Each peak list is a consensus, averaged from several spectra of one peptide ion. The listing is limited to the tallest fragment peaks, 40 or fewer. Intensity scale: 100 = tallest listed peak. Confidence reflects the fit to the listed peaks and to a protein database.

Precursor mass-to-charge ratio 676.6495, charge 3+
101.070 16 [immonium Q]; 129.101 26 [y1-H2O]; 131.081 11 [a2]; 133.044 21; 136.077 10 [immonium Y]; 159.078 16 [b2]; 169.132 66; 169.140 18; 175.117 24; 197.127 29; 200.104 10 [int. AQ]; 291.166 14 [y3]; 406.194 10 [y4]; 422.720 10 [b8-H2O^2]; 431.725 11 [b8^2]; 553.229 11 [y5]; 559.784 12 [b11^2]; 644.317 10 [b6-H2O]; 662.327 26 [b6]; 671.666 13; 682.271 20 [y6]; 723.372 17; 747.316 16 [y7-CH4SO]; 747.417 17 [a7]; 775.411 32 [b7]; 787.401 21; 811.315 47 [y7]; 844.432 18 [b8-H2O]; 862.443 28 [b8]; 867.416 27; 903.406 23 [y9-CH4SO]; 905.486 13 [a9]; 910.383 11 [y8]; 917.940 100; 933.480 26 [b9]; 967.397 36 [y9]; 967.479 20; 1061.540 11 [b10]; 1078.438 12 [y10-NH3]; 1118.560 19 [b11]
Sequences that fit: {"ASRPYSISAQGVEEM[Oxidation]DSGK": "firm"}
Elemental formula: C83H134N24O33S
Intensity explained: 59%
Bonds covered: 12 of 18
Order not shown by the fragments: A1-S2, R3-S6, S17-K19

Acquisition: Source species: Homo sapiens. Fragmentation: HCD.